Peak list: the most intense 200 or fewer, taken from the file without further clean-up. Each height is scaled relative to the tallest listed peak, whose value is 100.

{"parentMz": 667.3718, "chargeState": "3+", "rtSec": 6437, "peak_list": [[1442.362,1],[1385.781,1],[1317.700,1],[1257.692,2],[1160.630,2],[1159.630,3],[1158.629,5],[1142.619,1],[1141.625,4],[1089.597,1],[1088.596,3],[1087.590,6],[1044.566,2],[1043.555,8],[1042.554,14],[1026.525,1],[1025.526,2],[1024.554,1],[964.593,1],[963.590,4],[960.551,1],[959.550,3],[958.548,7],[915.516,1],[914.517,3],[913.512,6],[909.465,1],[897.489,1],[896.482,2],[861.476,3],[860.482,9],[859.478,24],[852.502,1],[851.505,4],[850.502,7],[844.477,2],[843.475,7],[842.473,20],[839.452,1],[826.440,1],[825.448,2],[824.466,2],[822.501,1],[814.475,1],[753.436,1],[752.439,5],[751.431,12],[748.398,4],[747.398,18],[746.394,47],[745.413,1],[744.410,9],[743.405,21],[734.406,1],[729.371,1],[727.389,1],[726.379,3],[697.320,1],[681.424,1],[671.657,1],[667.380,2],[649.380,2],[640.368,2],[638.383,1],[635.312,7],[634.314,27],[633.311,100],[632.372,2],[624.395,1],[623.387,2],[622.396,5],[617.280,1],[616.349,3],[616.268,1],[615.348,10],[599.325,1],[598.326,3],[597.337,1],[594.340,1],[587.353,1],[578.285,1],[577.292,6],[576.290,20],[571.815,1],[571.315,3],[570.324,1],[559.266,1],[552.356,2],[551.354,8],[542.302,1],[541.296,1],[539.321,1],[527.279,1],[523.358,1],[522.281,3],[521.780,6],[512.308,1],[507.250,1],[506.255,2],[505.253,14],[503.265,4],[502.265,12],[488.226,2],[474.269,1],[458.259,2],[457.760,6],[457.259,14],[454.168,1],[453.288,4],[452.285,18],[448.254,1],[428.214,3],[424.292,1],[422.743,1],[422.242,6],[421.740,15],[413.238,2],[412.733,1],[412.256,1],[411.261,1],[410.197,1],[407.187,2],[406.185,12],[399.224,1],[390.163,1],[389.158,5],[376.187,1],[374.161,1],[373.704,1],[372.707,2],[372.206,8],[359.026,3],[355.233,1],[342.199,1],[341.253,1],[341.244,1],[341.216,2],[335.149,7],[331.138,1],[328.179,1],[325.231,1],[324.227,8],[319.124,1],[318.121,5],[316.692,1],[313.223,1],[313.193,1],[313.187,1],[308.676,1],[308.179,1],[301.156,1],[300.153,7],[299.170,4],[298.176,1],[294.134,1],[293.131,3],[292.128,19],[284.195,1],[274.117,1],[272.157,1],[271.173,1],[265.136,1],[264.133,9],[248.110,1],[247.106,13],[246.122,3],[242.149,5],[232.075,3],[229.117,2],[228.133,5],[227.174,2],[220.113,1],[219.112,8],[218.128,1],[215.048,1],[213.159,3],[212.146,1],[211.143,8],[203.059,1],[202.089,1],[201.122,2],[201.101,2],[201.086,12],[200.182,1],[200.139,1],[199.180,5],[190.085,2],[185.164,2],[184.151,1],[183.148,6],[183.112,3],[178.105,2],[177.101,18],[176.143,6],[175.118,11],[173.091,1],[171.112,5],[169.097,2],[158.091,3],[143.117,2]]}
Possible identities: unidentified

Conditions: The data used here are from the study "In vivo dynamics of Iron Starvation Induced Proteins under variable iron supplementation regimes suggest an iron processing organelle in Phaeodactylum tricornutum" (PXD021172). The sample was taken from Phaeodactylum tricornutum. Sample conditions: material: cells. The proteins were cleaved with trypsin. Instrument = Q Exactive Plus.